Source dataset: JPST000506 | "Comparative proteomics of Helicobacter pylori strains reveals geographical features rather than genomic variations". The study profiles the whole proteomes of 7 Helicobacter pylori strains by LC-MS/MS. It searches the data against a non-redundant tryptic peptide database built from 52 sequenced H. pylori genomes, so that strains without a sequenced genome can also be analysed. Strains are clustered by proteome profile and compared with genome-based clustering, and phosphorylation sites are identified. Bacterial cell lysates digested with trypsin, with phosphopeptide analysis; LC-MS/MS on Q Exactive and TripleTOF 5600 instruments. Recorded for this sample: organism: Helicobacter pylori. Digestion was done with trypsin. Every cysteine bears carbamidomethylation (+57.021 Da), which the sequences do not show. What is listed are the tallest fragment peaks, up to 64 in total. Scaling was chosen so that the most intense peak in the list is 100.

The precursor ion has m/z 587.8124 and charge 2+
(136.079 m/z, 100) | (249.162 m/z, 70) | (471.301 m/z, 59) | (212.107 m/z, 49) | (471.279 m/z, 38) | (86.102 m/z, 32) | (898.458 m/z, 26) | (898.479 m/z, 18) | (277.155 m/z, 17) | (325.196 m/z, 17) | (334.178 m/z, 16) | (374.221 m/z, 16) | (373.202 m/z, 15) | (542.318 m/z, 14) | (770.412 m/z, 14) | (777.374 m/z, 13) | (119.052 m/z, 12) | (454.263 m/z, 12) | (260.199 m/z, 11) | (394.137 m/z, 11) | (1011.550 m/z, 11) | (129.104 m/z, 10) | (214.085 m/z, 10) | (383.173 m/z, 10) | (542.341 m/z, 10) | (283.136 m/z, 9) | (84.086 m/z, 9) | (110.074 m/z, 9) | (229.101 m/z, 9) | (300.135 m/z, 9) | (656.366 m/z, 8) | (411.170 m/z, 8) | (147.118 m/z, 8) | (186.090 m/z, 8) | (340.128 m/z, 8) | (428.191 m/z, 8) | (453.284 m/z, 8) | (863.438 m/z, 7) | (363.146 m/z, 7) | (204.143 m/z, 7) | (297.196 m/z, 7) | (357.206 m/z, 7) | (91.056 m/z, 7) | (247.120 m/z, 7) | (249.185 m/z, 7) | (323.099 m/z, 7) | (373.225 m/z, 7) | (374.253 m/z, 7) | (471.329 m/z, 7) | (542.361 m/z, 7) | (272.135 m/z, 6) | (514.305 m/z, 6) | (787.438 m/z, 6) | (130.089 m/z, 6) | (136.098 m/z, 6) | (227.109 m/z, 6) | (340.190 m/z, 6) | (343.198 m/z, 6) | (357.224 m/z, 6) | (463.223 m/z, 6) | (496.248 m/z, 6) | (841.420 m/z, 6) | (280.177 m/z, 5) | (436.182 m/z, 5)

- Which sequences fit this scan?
  YLGANNAPNLK
Confidence: 99%

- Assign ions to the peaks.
  260.199 y2 +LK; 471.301 y4 +PN; 656.366 y6 +NA; 770.412 y7 +N; 898.479 y9 +GA; 1011.550 y10 +L; 277.155 b2 +YL; 334.178 b3 +G; 129.104 y1-H2O; 453.284 y4-H2O; 454.263 y4-NH3; 249.162 a2

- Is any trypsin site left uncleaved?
  Zero.

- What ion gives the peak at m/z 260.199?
  Ion: y2. m/z: 260.199. Corresponds to the last 2 residues (LK), charge 1+.

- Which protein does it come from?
  Phosphoribosyltransferase (B0X56_04280, A0A2T6SR47, Helicobacter pylori), residues 227 to 237; number of other genes with the same peptide: 26.

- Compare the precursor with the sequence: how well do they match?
  The calculated value is m/z 587.8144, and the resulting error is -3.4 ppm.